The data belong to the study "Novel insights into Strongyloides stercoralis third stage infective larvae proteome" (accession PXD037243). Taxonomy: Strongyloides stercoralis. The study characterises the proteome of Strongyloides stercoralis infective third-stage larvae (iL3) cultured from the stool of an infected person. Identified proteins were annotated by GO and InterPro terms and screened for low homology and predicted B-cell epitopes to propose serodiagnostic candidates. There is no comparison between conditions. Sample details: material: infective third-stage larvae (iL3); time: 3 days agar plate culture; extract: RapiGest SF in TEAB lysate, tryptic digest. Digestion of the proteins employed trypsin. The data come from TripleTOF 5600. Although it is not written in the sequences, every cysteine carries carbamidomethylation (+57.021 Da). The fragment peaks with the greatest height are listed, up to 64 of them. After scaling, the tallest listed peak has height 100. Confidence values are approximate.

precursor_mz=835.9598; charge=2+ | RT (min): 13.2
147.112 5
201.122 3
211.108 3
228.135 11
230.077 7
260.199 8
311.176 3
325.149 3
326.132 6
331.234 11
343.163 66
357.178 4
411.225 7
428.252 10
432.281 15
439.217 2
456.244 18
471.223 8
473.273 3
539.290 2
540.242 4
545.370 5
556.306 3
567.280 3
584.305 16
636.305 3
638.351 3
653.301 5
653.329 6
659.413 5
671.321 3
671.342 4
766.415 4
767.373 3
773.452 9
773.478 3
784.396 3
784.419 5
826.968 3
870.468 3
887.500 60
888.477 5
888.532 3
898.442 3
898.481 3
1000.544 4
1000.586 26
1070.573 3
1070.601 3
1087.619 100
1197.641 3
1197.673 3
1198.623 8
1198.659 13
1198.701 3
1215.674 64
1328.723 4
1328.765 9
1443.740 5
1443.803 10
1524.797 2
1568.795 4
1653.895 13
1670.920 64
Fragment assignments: 1087.62 y10, 343.16 b3, 1215.67 y11, 1670.92 prec, 887.50 y8, 1000.59 y9, 456.24 b4, 584.31 b5, 432.28 y4, 1198.66 y11-NH3, 228.14 b2, 331.23 y3, 428.25 a4, 1443.80 y13, 773.45 y7, 1328.77 y12, 471.22 internal-NDLQ, 260.20 y2, 230.08 internal-ND, 653.33 b6-H2O, 326.13 b3-NH3, 147.11 y1, 545.37 y5, 659.41 y6, 784.42 b7, 671.34 b6, 766.42 b7-H2O, 357.18 internal-DLQ, 567.28 b5-NH3, 201.12 internal-SI, 898.48 b8, 1070.57 y10-NH3, 870.47 y8-NH3, 1197.67 y11-H2O, 211.11 b2-NH3, 826.97 prec-H2O++, 325.15 b3-H2O, 439.22 b4-NH3, 1524.80 b14
Match: INDLQSINNNLTAIK - very high, 99%
Modifications: none; Theoretical neutral mass: 1669.8999 Da; Share of listed intensity explained: 85%; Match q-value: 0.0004; Stretches of unproven order: I1-N2